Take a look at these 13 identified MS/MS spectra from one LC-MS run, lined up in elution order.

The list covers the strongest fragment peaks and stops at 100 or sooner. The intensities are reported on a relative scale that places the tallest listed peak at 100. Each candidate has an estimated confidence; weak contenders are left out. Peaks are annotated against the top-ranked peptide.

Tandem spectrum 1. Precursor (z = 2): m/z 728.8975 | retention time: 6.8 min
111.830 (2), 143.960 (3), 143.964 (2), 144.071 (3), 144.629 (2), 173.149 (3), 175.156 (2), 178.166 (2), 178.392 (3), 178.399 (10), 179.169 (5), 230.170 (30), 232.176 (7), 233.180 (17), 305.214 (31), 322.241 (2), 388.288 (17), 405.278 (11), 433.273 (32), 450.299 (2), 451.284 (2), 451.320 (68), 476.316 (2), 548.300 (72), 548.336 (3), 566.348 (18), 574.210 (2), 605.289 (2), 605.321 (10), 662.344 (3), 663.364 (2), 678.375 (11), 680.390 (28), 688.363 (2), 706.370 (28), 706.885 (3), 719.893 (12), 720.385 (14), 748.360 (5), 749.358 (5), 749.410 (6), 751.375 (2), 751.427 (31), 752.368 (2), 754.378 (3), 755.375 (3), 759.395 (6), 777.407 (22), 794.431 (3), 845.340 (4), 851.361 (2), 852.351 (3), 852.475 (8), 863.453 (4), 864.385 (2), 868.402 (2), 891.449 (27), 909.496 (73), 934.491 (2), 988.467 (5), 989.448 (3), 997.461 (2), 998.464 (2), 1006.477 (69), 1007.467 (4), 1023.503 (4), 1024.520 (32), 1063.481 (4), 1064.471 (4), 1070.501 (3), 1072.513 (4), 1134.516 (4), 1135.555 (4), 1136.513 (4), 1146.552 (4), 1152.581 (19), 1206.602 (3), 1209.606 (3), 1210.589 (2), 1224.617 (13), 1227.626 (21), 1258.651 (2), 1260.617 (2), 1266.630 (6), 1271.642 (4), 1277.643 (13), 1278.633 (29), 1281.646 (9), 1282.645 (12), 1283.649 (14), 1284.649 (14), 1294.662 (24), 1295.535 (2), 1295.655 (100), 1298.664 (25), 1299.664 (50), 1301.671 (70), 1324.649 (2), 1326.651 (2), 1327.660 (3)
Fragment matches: 451.320 y1 | 566.348 y2 | 680.390 y3 | 751.427 y4 | 852.475 y5 | 909.496 y6 | 1024.520 y7 | 433.273 b1 | 548.300 b2 | 605.321 b3 | 706.370 b4 | 777.407 b5 | 891.449 b6 | 1006.477 b7 | 548.336 y2-H2O | 663.364 y3-NH3 | 688.363 b4-H2O | 759.395 b5-H2O | 988.467 b7-H2O | 989.448 b7-NH3 | 405.278 a1 | 678.375 a4 | 749.410 a5 | 863.453 a6 | 719.893 precursor-H2O^2+ | 720.385 precursor-NH3^2+ | 305.214 whole tag
Matches:
1) [+304.2071]-QDGTANDK[+304.2071], 0.99
Formula: C48[13C]14H103N13[15N]4O22; Error: -0.7 ppm; Protein's organism: Saccharomyces cerevisiae

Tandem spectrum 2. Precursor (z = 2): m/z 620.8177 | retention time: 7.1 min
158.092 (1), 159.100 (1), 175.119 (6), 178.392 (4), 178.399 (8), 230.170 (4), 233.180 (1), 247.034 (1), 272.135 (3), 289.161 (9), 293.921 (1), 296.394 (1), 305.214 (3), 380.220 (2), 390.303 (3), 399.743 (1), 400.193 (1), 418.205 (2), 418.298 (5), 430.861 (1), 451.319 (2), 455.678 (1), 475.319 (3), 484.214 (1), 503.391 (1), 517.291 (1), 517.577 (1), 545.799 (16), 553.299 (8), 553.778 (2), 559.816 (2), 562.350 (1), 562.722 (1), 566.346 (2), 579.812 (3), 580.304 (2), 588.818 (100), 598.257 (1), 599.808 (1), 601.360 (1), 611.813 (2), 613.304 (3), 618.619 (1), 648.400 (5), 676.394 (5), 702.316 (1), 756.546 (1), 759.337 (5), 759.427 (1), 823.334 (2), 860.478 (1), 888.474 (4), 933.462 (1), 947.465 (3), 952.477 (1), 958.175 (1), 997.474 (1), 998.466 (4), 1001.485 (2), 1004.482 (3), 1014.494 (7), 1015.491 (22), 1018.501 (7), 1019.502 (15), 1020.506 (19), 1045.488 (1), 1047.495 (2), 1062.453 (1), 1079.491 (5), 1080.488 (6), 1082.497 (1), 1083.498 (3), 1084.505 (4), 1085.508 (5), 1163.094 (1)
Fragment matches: 175.119 y1 | 289.161 y2 | 418.205 y3 | 823.334 y7 | 418.298 b1 | 475.319 b2 | 562.350 b3 | 676.394 b4 | 952.477 b6 | 158.092 y1-NH3 | 272.135 y2-NH3 | 400.193 y3-H2O | 702.316 y6-CH4SO | 759.337 y7-CH4SO | 759.427 b5-CH4SO | 888.474 b6-CH4SO | 390.303 a1 | 648.400 a4 | 588.818 precursor-CH4SO^2+ | 611.813 precursor-H2O^2+ | 305.214 whole tag
Matches:
1) [+304.2071]-LGSNM[+15.9949]ENR, 0.90
Formula: C43[13C]7H86N14[15N]2O18S; Error: +0.5 ppm; Protein's organism: Saccharomyces cerevisiae

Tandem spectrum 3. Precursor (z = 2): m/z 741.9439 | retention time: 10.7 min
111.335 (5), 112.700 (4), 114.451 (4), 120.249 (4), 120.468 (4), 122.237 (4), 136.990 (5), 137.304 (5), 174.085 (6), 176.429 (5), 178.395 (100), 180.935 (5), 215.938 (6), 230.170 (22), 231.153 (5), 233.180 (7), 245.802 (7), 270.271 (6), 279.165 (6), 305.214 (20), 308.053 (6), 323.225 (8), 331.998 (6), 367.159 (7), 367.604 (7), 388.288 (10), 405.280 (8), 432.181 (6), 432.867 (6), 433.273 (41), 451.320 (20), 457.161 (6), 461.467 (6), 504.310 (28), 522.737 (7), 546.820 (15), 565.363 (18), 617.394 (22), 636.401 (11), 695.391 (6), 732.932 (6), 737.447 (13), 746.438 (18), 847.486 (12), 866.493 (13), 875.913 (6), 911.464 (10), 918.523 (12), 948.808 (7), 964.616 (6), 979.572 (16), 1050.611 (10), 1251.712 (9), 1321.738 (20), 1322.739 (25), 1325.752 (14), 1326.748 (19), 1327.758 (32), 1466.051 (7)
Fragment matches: 451.320 y1 | 565.363 y2 | 636.401 y3 | 737.447 y4 | 866.493 y5 | 979.572 y6 | 1050.611 y7 | 433.273 b1 | 504.310 b2 | 617.394 b3 | 746.438 b4 | 847.486 b5 | 918.523 b6 | 405.280 a1 | 732.932 precursor-H2O^2+ | 305.214 whole tag
Matches:
1) [+304.2071]-QAIETANK[+304.2071], 0.99
Formula: C52[13C]14H113N13[15N]4O20; Error: +2.3 ppm; Protein's organism: Saccharomyces cerevisiae

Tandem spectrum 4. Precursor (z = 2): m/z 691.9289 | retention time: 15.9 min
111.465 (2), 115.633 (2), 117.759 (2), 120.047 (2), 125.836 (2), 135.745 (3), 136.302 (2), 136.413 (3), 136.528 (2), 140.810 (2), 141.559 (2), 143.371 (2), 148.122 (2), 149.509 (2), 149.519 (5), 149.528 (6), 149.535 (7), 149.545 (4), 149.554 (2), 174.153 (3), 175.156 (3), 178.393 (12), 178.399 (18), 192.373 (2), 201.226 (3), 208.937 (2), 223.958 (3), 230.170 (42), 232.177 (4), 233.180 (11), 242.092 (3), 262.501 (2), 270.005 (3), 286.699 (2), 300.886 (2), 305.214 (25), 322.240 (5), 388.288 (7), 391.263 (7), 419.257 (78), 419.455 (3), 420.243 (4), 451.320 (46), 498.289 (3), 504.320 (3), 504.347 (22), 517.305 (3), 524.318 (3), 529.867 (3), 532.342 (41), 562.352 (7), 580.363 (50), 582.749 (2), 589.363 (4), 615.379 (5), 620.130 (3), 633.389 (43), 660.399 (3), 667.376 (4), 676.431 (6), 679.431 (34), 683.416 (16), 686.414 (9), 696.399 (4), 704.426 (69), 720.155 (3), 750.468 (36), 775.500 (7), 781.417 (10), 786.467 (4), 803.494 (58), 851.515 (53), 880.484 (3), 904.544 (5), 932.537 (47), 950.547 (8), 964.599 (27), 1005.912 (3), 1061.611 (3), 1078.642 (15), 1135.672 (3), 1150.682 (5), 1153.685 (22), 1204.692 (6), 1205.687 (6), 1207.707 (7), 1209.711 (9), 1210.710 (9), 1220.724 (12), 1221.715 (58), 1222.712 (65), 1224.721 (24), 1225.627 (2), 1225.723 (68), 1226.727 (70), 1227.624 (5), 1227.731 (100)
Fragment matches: 451.320 y1 | 580.363 y2 | 679.431 y3 | 750.468 y4 | 851.515 y5 | 964.599 y6 | 419.257 b1 | 532.342 b2 | 633.389 b3 | 704.426 b4 | 803.494 b5 | 932.537 b6 | 562.352 y2-H2O | 615.379 b3-H2O | 686.414 b4-H2O | 786.467 b5-NH3 | 391.263 a1 | 504.347 a2 | 676.431 a4 | 775.500 a5 | 904.544 a6 | 683.416 precursor-NH3^2+ | 305.214 whole tag
Matches:
1) [+304.2071]-NITAVEK[+304.2071], 0.99
Formula: C49[13C]14H109N11[15N]4O18; Error: +0.5 ppm; Protein's organism: Saccharomyces cerevisiae

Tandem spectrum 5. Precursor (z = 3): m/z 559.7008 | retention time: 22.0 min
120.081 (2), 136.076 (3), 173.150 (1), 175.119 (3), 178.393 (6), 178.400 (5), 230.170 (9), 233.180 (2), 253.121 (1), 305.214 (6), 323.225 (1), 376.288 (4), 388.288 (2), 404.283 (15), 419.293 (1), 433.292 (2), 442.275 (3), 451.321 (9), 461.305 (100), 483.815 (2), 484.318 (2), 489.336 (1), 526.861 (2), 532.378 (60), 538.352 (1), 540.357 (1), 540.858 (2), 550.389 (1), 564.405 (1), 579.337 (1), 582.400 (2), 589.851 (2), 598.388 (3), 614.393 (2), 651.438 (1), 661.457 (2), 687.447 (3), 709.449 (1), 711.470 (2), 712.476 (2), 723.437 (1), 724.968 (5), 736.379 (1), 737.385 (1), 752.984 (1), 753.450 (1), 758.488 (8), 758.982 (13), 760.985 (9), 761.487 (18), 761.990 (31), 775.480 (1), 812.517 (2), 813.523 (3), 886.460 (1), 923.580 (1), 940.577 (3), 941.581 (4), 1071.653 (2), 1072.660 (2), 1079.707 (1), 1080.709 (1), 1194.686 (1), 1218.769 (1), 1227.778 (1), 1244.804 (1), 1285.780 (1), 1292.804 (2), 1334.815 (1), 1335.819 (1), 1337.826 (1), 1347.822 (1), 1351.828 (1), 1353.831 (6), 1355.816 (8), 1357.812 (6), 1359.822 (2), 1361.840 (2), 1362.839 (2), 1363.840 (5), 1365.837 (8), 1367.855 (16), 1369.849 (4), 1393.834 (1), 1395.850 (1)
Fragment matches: 451.321 y1 | 598.388 y2 | 711.470 y3 | 812.517 y4 | 940.577 y6 | 433.292 b3^2+ | 483.815 b4^2+ | 1079.707 b5 | 540.357 b5^2+ | 120.081 F immonium | 305.214 whole tag | 484.318 b4^2+ iso1 | 540.858 b5^2+ iso1 | 1080.709 b5 iso1
Matches:
1) [+304.2071]-K[+304.2071]GATLFK[+304.2071], 0.90
Formula: C60[13C]21H136N12[15N]6O18; Error: -0.1 ppm

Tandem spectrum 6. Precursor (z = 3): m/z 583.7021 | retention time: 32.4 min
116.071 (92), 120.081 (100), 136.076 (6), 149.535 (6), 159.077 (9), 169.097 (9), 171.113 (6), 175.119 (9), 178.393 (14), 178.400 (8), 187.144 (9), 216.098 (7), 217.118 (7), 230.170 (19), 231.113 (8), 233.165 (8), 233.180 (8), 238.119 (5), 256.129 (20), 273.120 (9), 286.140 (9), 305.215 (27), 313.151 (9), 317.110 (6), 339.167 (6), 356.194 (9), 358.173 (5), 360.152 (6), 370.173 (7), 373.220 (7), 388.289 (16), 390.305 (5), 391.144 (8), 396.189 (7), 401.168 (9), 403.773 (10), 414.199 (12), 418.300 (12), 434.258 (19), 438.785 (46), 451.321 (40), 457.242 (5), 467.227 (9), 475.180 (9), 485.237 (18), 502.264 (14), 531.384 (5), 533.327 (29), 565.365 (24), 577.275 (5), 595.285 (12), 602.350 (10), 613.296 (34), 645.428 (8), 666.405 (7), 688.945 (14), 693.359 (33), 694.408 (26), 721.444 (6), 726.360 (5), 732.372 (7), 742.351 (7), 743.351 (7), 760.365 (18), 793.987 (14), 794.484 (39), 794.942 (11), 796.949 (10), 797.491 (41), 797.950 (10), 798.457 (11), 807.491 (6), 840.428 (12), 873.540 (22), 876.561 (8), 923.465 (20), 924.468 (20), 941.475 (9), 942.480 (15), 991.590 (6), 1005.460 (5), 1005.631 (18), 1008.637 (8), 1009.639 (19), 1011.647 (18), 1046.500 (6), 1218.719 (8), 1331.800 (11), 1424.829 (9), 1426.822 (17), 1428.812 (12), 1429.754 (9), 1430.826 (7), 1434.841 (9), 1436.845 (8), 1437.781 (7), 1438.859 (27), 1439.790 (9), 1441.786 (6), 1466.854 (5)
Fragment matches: 175.119 y1 | 373.220 y3 | 876.561 y5 | 438.785 y5^2+ | 991.590 y6 | 1218.719 y8 | 1331.800 y9 | 666.405 y9^2+ | 418.300 b1 | 531.384 b2 | 645.428 b3 | 873.540 b5 | 688.945 b7^2+ | 356.194 y3-NH3 | 390.305 a1 | 305.215 whole tag
Matches:
1) [+304.2071]-LLNLDAK[+304.2071]PTR, 0.90
Formula: C66[13C]14H139N17[15N]4O21; Error: +2.2 ppm; Protein's organism: Saccharomyces cerevisiae

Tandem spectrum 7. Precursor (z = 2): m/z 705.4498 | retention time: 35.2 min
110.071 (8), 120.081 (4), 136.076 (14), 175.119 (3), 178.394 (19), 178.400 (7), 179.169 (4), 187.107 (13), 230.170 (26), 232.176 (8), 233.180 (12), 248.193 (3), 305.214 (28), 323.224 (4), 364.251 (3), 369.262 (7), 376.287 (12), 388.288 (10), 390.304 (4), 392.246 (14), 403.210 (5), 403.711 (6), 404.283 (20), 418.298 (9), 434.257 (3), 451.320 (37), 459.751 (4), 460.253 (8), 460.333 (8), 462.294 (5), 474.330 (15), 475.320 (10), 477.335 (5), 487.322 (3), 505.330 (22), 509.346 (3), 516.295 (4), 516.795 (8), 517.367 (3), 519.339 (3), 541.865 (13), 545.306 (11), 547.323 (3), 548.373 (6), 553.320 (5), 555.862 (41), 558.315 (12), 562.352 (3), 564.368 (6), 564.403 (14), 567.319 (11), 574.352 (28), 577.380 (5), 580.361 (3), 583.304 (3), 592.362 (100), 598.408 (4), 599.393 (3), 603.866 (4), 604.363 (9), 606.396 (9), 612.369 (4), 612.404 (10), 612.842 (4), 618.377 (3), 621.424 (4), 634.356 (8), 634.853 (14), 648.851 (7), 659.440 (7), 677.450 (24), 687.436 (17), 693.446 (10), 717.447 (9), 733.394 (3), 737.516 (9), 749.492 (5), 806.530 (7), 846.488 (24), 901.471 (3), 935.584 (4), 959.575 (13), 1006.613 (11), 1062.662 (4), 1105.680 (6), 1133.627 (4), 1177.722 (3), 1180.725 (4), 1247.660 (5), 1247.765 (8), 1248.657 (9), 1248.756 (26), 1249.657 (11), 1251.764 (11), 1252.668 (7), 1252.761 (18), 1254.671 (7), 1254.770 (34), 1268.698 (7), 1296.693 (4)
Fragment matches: 451.320 y1 | 564.403 y2 | 693.446 y3 | 806.530 y4 | 1006.613 y6 | 404.283 b1 | 475.320 b2 | 604.363 b3 | 717.447 b4 | 846.488 b5 | 959.575 b6 | 376.287 a1 | 305.214 whole tag
Matches:
1) [+304.2071]-VAELELK[+304.2071], 0.98
Formula: C52[13C]14H114N10[15N]4O18; Error: +4.5 ppm

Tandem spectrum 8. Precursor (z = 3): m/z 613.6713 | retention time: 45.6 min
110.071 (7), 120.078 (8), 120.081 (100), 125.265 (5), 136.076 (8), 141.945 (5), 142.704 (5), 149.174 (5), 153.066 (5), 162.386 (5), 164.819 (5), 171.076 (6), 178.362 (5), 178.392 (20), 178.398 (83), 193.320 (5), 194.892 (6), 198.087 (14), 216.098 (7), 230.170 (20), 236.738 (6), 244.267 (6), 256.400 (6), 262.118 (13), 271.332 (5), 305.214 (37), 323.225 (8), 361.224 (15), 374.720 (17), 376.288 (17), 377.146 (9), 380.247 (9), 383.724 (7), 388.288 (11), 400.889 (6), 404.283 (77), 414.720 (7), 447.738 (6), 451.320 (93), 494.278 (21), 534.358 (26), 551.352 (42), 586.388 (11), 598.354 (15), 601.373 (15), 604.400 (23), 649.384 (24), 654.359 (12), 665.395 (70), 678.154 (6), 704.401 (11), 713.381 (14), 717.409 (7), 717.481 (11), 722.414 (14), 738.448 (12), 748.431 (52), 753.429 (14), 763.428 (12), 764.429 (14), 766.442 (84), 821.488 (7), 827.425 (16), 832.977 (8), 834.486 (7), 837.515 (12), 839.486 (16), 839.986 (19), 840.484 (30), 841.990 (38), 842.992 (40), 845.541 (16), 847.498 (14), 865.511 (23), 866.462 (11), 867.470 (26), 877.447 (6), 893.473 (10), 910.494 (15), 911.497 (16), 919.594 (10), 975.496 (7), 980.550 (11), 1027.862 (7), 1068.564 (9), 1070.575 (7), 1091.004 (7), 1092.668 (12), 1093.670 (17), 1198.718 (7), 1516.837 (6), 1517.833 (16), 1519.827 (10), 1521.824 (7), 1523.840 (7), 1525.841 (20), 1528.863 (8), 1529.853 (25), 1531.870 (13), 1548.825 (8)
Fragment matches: 451.320 y1 | 598.354 y2 | 713.381 y3 | 827.425 y4 | 404.283 b1 | 551.352 b2 | 665.395 b3 | 766.442 b4 | 865.511 b5 | 534.358 y2-CH4SO | 649.384 y3-CH4SO | 763.428 y4-CH4SO | 910.494 y5-CH4SO | 748.431 b4-H2O | 847.498 b5-H2O | 376.288 a1 | 738.448 a4 | 837.515 a5 | 377.146 int. FND | 120.081 F immonium | 305.214 whole tag | 911.497 y5-CH4SO iso1
Matches:
1) [+304.2071]-VFNTVFNDM[+15.9949]K[+304.2071], 0.99
Formula: C71[13C]14H133N15[15N]4O23S; Error: +1.5 ppm; Protein's organism: Saccharomyces cerevisiae

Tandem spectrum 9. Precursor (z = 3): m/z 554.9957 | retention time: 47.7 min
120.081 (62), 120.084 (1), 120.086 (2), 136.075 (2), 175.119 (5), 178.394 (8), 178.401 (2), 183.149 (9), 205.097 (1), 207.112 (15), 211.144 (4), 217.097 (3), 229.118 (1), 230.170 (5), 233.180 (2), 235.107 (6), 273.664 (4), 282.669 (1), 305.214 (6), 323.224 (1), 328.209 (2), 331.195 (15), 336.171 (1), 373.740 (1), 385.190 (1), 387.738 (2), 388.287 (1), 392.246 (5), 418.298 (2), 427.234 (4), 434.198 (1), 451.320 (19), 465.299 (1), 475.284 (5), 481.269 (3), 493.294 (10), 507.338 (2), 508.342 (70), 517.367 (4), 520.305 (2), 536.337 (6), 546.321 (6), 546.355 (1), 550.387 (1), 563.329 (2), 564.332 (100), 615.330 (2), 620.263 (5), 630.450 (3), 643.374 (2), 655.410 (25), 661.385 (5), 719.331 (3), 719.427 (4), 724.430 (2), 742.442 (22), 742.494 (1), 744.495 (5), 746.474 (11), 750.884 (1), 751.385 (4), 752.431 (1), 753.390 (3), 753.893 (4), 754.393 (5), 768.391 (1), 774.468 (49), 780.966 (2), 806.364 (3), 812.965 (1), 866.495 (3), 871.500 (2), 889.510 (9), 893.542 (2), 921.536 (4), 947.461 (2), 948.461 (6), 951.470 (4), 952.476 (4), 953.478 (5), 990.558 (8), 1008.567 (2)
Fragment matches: 451.320 y1 | 508.342 y2 | 655.410 y3 | 328.209 y3^2+ | 742.442 y4 | 889.510 y5 | 392.246 b1 | 493.294 b2 | 564.332 b3 | 661.385 b4 | 774.468 b5 | 921.536 b6 | 1008.567 b7 | 724.430 y4-H2O | 871.500 y5-H2O | 475.284 b2-H2O | 546.321 b3-H2O | 643.374 b4-H2O | 990.558 b7-H2O | 465.299 a2 | 536.337 a3 | 746.474 a5 | 893.542 a6 | 183.149 int. PI-CO | 205.097 int. FG | 207.112 int. FS-CO | 211.144 int. PI | 217.097 int. FS-H2O | 235.107 int. FS | 120.081 F immonium | 305.214 whole tag
Matches:
1) [+304.2071]-STAPIFSFGK[+304.2071], 0.99
Formula: C66[13C]14H125N13[15N]4O20; Error: +0.9 ppm; Protein's organism: Saccharomyces cerevisiae

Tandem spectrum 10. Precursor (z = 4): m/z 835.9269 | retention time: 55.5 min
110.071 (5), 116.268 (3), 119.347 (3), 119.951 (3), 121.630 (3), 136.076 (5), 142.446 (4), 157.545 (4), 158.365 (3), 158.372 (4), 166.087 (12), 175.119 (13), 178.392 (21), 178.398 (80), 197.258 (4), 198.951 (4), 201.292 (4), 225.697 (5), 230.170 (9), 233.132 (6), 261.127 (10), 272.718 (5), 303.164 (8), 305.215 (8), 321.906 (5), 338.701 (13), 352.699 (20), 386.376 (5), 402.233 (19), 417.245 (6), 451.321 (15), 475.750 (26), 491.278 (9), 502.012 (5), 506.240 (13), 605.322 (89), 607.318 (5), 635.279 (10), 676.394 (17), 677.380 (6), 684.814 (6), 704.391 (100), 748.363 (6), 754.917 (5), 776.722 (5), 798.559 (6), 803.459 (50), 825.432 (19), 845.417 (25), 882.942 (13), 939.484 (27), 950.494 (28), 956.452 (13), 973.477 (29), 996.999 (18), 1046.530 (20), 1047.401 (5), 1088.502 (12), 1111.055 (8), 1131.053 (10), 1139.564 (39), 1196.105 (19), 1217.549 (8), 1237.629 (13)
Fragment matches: 175.119 y1 | 506.240 y4 | 635.279 y5 | 748.363 y6 | 845.417 y7 | 973.477 y8 | 1088.502 y9 | 1217.549 y10 | 825.432 y11^2+ | 882.942 y12^2+ | 939.484 y13^2+ | 996.999 y14^2+ | 1046.530 y15^2+ | 1111.055 y16^2+ | 1139.564 y17^2+ | 1196.105 y18^2+ | 491.278 b2 | 605.322 b3 | 704.391 b4 | 803.459 b5 | 950.494 b6 | 956.452 y8-NH3 | 1131.053 y17-NH3^2+ | 676.394 a4 | 233.132 int. M[+15.9949]L-CO | 261.127 int. M[+15.9949]L | 677.380 int. DK[+304.2071]E | 305.215 whole tag
Matches:
1) [+304.2071]-GENVVM[+15.9949]LGEVDIDK[+304.2071]EDQPLEAMER, 0.99
Formula: C129[13C]14H236N32[15N]4O50S2; Error: -1.2 ppm; Protein's organism: Saccharomyces cerevisiae

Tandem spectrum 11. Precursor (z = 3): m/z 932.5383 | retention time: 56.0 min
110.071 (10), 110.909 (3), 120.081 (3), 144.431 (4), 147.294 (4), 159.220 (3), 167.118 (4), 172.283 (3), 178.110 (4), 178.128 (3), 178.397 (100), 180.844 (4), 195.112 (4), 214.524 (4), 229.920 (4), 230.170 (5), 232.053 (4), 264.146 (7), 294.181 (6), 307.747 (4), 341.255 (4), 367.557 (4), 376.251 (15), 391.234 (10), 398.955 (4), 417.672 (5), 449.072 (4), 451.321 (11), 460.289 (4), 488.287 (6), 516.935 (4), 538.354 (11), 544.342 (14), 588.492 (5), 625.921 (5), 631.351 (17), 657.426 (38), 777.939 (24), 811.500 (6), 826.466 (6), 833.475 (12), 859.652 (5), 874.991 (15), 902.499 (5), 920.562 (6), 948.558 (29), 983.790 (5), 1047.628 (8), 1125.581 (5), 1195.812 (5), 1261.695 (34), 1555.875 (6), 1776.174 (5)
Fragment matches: 451.321 y1 | 538.354 y2 | 1261.695 y9 | 631.351 y9^2+ | 777.939 y12^2+ | 826.466 y13^2+ | 874.991 y14^2+ | 376.251 b1 | 544.342 b3 | 657.426 b4 | 811.500 b6 | 948.558 b7 | 1047.628 b8 | 920.562 a7 | 167.118 int. PP-CO | 195.112 int. PP | 294.181 int. VPP | 391.234 int. VPPP | 488.287 int. PPPPV | 110.071 H immonium
Matches:
1) [+304.2071]-APALPGHVPPPPVPPVLSDDSK[+304.2071], 0.99
Formula: C117[13C]14H209N27[15N]4O35; Error: +1.9 ppm; Protein's organism: Saccharomyces cerevisiae

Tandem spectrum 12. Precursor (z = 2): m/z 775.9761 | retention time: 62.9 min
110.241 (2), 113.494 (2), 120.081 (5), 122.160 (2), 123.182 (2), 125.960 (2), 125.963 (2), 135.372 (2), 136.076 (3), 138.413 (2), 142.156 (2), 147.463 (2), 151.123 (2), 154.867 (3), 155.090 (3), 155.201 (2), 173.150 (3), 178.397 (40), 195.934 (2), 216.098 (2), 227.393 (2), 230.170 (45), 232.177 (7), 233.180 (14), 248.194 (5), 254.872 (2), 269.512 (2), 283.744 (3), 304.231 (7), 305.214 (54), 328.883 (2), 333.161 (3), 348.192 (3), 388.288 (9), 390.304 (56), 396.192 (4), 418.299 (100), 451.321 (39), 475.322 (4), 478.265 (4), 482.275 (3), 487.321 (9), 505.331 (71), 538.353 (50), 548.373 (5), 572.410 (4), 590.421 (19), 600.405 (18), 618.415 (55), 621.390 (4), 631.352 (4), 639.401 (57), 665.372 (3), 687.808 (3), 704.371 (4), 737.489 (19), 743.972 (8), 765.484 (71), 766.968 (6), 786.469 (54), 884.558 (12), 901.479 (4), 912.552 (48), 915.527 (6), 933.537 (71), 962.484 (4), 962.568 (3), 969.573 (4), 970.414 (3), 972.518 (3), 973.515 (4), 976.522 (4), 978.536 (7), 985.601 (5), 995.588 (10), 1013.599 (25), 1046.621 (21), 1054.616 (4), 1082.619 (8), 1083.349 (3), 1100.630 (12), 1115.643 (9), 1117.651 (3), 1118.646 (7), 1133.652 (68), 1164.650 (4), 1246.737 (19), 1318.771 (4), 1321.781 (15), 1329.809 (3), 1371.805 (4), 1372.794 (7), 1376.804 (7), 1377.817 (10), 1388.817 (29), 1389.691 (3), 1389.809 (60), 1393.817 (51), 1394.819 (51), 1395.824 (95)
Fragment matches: 451.321 y1 | 538.353 y2 | 639.401 y3 | 786.469 y4 | 933.537 y5 | 1046.621 y6 | 1133.652 y7 | 418.299 b1 | 505.331 b2 | 618.415 b3 | 765.484 b4 | 912.552 b5 | 1013.599 b6 | 1100.630 b7 | 621.390 y3-H2O | 915.527 y5-H2O | 1115.643 y7-H2O | 487.321 b2-H2O | 600.405 b3-H2O | 995.588 b6-H2O | 1082.619 b7-H2O | 390.304 a1 | 590.421 a3 | 737.489 a4 | 884.558 a5 | 985.601 a6 | 766.968 precursor-H2O^2+ | 348.192 int. SIF | 396.192 int. FFT | 120.081 F immonium | 305.214 whole tag
Matches:
1) [+304.2071]-ISIFFTSK[+304.2071], 0.99
Formula: C62[13C]14H121N11[15N]4O18; Error: +0.7 ppm; Protein's organism: Saccharomyces cerevisiae

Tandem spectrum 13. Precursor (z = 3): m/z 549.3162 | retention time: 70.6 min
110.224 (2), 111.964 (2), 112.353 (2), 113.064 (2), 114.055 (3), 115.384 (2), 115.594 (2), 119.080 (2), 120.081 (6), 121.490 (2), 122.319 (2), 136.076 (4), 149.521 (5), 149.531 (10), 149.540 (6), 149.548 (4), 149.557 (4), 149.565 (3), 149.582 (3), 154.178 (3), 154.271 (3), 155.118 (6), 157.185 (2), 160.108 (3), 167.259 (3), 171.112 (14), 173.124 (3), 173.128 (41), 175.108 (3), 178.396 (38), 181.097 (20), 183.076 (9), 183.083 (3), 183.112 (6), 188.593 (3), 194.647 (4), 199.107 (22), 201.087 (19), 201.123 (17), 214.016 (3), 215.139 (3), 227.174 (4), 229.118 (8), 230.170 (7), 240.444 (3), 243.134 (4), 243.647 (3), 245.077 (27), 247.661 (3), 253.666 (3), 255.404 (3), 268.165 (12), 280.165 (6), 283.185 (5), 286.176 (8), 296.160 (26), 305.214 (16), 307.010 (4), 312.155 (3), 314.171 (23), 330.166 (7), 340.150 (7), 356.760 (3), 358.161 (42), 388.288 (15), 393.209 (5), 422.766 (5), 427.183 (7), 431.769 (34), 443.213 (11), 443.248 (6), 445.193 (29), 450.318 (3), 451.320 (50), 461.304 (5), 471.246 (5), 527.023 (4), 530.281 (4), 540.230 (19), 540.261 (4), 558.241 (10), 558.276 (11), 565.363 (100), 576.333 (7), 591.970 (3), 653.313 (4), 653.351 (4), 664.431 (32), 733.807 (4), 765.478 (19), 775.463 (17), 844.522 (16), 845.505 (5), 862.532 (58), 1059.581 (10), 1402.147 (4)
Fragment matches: 451.320 y1 | 565.363 y2 | 283.185 y2^2+ | 664.431 y3 | 765.478 y4 | 862.532 y5 | 431.769 y5^2+ | 114.055 b1 | 201.087 b2 | 314.171 b3 | 443.213 b4 | 558.241 b5 | 844.522 y5-H2O | 845.505 y5-NH3 | 422.766 y5-H2O^2+ | 183.076 b2-H2O | 296.160 b3-H2O | 540.230 b5-H2O | 653.313 b6-H2O | 286.176 a3 | 171.112 int. PT-CO | 173.128 int. SL-CO | 181.097 int. PT-H2O | 183.112 int. SL-H2O | 199.107 int. PT | 201.123 int. SL | 215.139 int. LE-CO | 227.174 int. LI | 229.118 int. DL | 243.134 int. LE | 245.077 int. ED | 312.155 int. SLE-H2O | 330.166 int. SLE | 340.150 int. LED-H2O | 358.161 int. LED | 445.193 int. SLED | 471.246 int. LEDL | 305.214 whole tag
Matches:
1) [+42.0106]-ASLEDLIPTVNK[+304.2071], 0.99
Formula: C67[13C]7H125N15[15N]2O24; Error: +0.5 ppm; Protein's organism: Saccharomyces cerevisiae

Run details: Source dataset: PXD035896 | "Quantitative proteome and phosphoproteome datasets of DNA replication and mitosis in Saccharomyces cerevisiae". Sample: Saccharomyces cerevisiae. Cells harvested by centrifugation, rinsed with 20% TCA, digested, TMT-labelled and multiplexed; proteome and phosphopeptide-enriched fractions analysed on Orbitrap Fusion Lumos and Orbitrap Eclipse. Conditions of this sample: strain: W303; material: cells; genotype: wild type; medium: YEPD (yeast extract, peptone, glucose); method: TMT isobaric labelling. The proteins had been digested by trypsin. Fragmentation: HCD.